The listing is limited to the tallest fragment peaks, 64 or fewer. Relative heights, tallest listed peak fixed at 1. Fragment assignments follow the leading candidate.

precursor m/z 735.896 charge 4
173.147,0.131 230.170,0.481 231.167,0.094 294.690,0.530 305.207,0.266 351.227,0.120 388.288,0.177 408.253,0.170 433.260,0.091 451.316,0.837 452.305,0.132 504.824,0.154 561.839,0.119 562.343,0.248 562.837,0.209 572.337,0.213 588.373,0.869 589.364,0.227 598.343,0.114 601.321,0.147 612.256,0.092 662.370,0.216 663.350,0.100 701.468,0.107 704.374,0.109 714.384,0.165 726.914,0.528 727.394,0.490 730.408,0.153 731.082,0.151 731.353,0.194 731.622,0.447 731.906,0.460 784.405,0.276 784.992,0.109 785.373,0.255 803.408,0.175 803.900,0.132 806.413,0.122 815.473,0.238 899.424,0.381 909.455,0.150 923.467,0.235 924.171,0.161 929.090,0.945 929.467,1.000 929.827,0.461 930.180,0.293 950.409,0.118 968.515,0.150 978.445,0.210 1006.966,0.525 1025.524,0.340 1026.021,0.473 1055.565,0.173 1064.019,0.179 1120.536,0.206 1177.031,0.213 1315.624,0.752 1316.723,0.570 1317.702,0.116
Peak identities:
  451.316 y1
  588.373 y2
  294.690 y2++
  701.468 y3
  351.227 y3++
  408.253 y4++
  572.337 y8++
  504.824 b4++
  562.343 b5++
  726.914 b8++
  784.405 b9++
  1120.536 b16++
  731.622 parent-NH3++++
Match: [TMTpro]-SAIK[TMTpro]DAEEDDDTGGINLHK[TMTpro]
Estimated probability: 0.90
Share of listed intensity explained: 27%; Species: Homo sapiens; Neutral mass: 2939.555 Da

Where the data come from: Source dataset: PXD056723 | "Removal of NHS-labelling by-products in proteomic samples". Organisms in this study: Homo sapiens and Bos taurus. Recorded for this sample: strain: Expi293; material: cell line tryptic peptides; treatment: Tris quench. Proteins were subjected to digestion with trypsin. Fragmentation: HCD; instrument: Orbitrap Ascend.